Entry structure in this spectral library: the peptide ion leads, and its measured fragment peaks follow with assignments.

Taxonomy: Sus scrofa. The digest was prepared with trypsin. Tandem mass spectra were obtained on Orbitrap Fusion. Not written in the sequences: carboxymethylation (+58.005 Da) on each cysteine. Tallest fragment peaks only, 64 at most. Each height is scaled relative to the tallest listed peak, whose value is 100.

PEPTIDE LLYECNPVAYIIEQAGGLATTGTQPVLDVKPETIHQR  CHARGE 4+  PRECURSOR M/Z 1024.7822
172.98 | 4%
173.46 | 21%
173.47 | 100%
173.51 | 17%
180.84 | 5%
199.18 | 11% <a2>
227.18 | 7% <b2>
322.81 | 6%
354.85 | 5%
371.19 | 6% <int(IEQ)>
383.83 | 5%
480.89 | 6%
495.74 | 5%
531.25 | 6%
612.78 | 7%
669.34 | 13%
669.82 | 8%
725.87 | 8%
766.44 | 17% <y13²⁺>
766.94 | 18% <y13²⁺+i>
794.34 | 9% <b6>
820.28 | 6%
821.95 | 6% <y14-NH3²⁺>
854.41 | 8%
880.46 | 25% <y7>
880.99 | 9% <y15²⁺>
889.94 | 13%
909.50 | 40% <y16²⁺>
947.49 | 5%
960.02 | 26% <y17²⁺>
961.01 | 8%
987.84 | 6%
990.46 | 8% <b8>
1010.55 | 54% <y18²⁺>
1037.05 | 9% <y19-H2O²⁺>
1046.06 | 69% <y19²⁺>
1061.50 | 21% <b9>
1102.60 | 14% <y20²⁺>
1107.63 | 13% <y9>
1111.46 | 7%
1131.11 | 22% <y21²⁺>
1151.13 | 9% <y22-NH3²⁺>
1159.63 | 48% <y22²⁺>
1160.13 | 80% <y22²⁺+i>
1195.15 | 12% <y23²⁺>
1195.65 | 23% <y23²⁺+i>
1222.64 | 13% <y10>
1224.56 | 29% <b10>
1250.66 | 6% <y24-NH3²⁺>
1259.68 | 10%
1324.18 | 18%
1337.65 | 18% <b11>
1531.85 | 13% <y13>
Match probability: 99%

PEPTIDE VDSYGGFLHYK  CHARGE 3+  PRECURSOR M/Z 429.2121
120.08 | 13% <imm. F>
129.10 | 8% <y1-H2O>
130.09 | 5% <y1-NH3>
136.08 | 77% <imm. Y>
143.12 | 5%
147.11 | 11% <y1>
157.06 | 3%
169.10 | 22%
173.47 | 9%
175.07 | 13% <int(DS-CO)>
175.12 | 6%
178.09 | 3%
185.16 | 3%
187.11 | 20% <a2>
199.18 | 10%
203.07 | 6% <int(DS)>
208.95 | 3%
215.10 | 18% <b2>
221.09 | 4% <int(YG)>
223.11 | 72% <int(SY-CO)>
227.18 | 5%
251.10 | 6% <int(SY)>
251.15 | 7% <int(LH)>
262.12 | 3% <int(GGF)>
273.14 | 4% <int(HY-CO)>
278.11 | 2% <int(YGG)>
301.13 | 11% <int(HY)>
310.18 | 20% <y2>
320.12 | 7%
341.02 | 8%
348.12 | 7%
350.18 | 2%
359.03 | 9%
382.71 | 4% <y6²⁺>
404.23 | 8%
409.21 | 4%
411.22 | 10% <y7²⁺>
447.23 | 27% <y3>
454.34 | 2%
455.23 | 5%
484.26 | 12%
492.75 | 9% <y8²⁺>
511.75 | 5%
512.26 | 22%
520.75 | 4%
536.27 | 4% <y9²⁺>
560.32 | 14% <y4>
584.42 | 3%
584.78 | 4% <y10-H2O²⁺>
589.30 | 3%
590.30 | 4%
600.30 | 4%
602.31 | 3%
630.33 | 5%
647.33 | 6%
675.32 | 23%
700.34 | 3%
707.39 | 7% <y5>
764.41 | 21% <y6>
803.42 | 3%
821.43 | 100% <y7>
838.38 | 3%
862.43 | 2%
984.49 | 12% <y8>
Match probability: 99%